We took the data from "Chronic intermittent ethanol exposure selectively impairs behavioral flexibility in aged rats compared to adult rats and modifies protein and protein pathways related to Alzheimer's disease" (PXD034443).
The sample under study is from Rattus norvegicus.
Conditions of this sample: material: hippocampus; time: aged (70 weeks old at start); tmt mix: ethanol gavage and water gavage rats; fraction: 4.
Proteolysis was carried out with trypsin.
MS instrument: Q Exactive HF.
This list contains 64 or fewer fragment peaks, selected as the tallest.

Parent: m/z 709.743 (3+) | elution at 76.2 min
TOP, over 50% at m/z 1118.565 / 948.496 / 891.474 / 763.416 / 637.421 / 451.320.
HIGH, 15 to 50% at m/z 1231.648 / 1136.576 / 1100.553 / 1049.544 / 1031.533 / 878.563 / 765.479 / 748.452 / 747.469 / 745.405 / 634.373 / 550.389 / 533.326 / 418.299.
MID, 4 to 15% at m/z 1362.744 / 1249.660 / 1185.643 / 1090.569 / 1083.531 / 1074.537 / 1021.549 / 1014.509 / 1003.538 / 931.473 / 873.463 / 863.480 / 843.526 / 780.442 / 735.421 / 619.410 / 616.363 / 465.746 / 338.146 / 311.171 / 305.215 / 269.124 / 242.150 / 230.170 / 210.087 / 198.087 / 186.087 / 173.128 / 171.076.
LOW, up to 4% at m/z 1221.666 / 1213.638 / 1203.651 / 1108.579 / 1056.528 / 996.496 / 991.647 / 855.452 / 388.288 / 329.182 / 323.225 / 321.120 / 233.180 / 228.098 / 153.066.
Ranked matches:
* [+304.2071]-IDTEQGTSILQSVK[+304.2071] - 99%
Formula: C80[13C]14H161N19[15N]4O31; Explained intensity: 84%; Backbone bonds with an ion: 13 of 13; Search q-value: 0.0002; From protein: Family with sequence similarity 185, member A (Fam185a, A0A8I6A565); Taxon: Rattus norvegicus; Precursor neutral mass: 2126.207 Da; Order not fixed by the main ion series: none
Peak identities: 763.416 -> b4, 1118.565 -> b8-H2O, 451.320 -> y1, 637.421 -> y3, 891.474 -> b5, 948.496 -> b6, 765.479 -> y4, 550.389 -> y2, 634.373 -> b3, 878.563 -> y5, 745.405 -> b4-H2O, 1136.576 -> b8, 533.326 -> b2, 748.452 -> y4-NH3, 1031.533 -> b7-H2O, 1049.544 -> b7, 747.469 -> y4-H2O, 1231.648 -> b9-H2O, 418.299 -> b1, 616.363 -> b3-H2O, 1249.660 -> b9, 873.463 -> b5-H2O, 242.150 -> internal-LQ, 735.421 -> a4, 305.215 -> cleaved tag, 1021.549 -> a7, 1362.744 -> b10, 311.171 -> internal-LQS-H2O, 931.473 -> b6-NH3, 863.480 -> a5, 619.410 -> y3-H2O, 186.087 -> internal-QG, 1108.579 -> a8, 1221.666 -> a9, 329.182 -> internal-LQS, 991.647 -> y6